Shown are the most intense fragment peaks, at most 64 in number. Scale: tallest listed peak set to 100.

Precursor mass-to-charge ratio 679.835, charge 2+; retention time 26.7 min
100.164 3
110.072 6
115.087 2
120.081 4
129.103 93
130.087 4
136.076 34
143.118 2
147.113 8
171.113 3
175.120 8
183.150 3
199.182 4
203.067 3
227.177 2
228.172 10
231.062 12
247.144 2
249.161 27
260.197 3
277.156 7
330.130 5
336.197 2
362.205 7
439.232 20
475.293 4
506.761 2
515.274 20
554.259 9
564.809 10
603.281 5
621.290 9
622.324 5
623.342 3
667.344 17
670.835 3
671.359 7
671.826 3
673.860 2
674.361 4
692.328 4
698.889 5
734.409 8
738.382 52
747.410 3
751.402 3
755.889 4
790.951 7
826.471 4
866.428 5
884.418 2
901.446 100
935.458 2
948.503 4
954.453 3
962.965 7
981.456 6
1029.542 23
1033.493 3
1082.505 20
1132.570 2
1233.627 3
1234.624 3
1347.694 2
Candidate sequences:
1. YLTDDEFINTK - very high, 99%
Mods: none
Molecular formula: C61H91N13O22
Calculated monoisotopic mass: 1357.6402 Da
Matched intensity: 34%
Backbone bonds with an ion: 7 of 10
Source protein: A-type ATP synthase subunit A (atpA, Q6LYE7)
Residues: 559-569
Precursor neutral mass: 1357.655 Da
Ion assignments:
| m/z | ion |
|---|---|
| 147.11 | y1 |
| 362.21 | y3 |
| 475.29 | y4 |
| 751.40 | y6 |
| 866.43 | y7 |
| 981.46 | y8 |
| 1082.51 | y9 |
| 277.16 | b2 |
| 129.10 | y1-H2O |
| 130.09 | y1-NH3 |
| 249.16 | a2 |
| 120.08 | immonium F |
| 136.08 | immonium Y |

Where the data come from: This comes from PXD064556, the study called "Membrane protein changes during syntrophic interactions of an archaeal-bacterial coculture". Species listed for the study: Nitratidesulfovibrio vulgaris str. Hildenborough and Methanococcus maripaludis S2. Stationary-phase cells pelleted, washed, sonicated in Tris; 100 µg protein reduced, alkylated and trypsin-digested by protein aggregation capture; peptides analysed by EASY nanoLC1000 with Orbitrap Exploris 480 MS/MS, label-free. Experimental condition: material: whole cells; medium: CCMA medium, anaerobic, 37 °C; time: stationary phase. Digest: trypsin. Mass spectrometer: Orbitrap Exploris 480. Fragmentation method: HCD.